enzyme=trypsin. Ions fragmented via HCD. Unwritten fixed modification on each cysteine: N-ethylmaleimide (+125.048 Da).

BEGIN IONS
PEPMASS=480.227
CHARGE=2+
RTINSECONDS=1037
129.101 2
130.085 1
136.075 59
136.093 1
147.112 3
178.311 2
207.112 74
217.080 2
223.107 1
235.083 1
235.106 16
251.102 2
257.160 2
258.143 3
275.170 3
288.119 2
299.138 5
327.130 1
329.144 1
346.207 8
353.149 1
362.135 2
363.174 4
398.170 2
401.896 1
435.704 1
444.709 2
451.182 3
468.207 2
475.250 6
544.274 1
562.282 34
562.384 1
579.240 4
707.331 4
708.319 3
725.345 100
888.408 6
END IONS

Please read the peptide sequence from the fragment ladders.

Precursor m/z = 480.227, charge = 2+, neutral mass = 958.439 Da.

Beginning at water plus a proton (19.018), read the y ions from the C-terminus:
y1 147.112: +128.094 = K
y2 275.170: +128.058 = Q
y3 346.207: +71.037 = A
y4 475.250: +129.043 = E
y5 562.282: +87.032 = S
y6 725.345: +163.063 = Y
y7 888.408: +163.063 = Y
Interval from the last y ion to the full peptide (MH+): 71.04 = A

b-ion series, N-terminus onward, starting at 1.007 (a proton):
b2 235.106: +234.099 = a gap, perhaps A + Y, or F + S, or H + P
b3 398.170: +163.064 = Y

AYYSEAQK is the matched peptide, and its calculated mass is 958.440 Da.

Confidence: 0.99
Identified fragments: 129.101 (y1-H2O+) | 130.085 (y1-NH3+) | 136.075 (Imm-Y) | 147.112 (y1+) | 207.112 (a2+) | 217.080 (int. SE) | 223.107 (int. YS-CO) | 235.106 (b2+) | 251.102 (int. YS) | 257.160 (y2-H2O+) | 258.143 (y2-NH3+) | 275.170 (y2+) | 288.119 (int. SEA) | 299.138 (int. YY-CO) | 327.130 (int. YY) | 329.144 (int. EAQ) | 346.207 (y3+) | 363.174 (y6++) | 398.170 (b3+) | 435.704 (y7-H2O++) | 444.709 (y7++) | 451.182 (int. YSEA) | 475.250 (y4+) | 544.274 (y5-H2O+) | 562.282 (y5+) | 707.331 (y6-H2O+) | 708.319 (y6-NH3+) | 725.345 (y6+) | 888.408 (y7+)